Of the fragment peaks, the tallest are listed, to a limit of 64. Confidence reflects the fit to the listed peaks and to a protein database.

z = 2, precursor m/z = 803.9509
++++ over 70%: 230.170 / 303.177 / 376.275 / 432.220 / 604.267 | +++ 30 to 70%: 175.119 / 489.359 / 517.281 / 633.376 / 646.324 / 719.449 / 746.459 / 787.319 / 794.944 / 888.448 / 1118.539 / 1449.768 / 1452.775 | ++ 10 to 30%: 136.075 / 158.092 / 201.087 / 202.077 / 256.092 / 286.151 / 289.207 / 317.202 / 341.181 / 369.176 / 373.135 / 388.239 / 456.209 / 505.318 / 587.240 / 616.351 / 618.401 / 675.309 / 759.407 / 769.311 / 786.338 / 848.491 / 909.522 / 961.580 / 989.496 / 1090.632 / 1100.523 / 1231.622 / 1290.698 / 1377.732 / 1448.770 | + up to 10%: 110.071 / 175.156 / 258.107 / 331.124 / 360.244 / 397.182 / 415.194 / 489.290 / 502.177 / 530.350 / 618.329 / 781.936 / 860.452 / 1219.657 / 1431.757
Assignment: [+229.1629]-SAEELETEIK[+229.1629] (confidence 0.99)
Modifications: a TMT 6/10/11-plex tag on the N-terminus and a TMT 6/10/11-plex tag on K10; Chemical formula: C64[13C]8H121N13[15N]2O25; Matched intensity: 41%; Backbone bonds with an ion: 9 of 9; Order not fixed by the main ion series: none
Peak labels: cleaved tag 230.170; a1 289.207; b1 317.202; a2 360.244; y1 376.275; b2 388.239; a3 489.290; y2 489.359; b3 517.281; a4 618.329; y3 618.401; b4 646.324; y4 719.449; b5 759.407; parent-H2O++ 794.944; y5 848.491; a6 860.452; b6 888.448; y6 961.580; b7 989.496; b8-H2O 1100.523; b8 1118.539; y8 1219.657; b9 1231.622; y9 1290.698

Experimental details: Biological source: Chryseobacterium sp. P567. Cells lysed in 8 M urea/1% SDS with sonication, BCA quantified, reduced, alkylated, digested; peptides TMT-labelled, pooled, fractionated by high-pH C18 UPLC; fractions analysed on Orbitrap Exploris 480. Proteolytic enzyme: trypsin. The peptide ions were fragmented by HCD; the mass spectrometer was Orbitrap Exploris 480.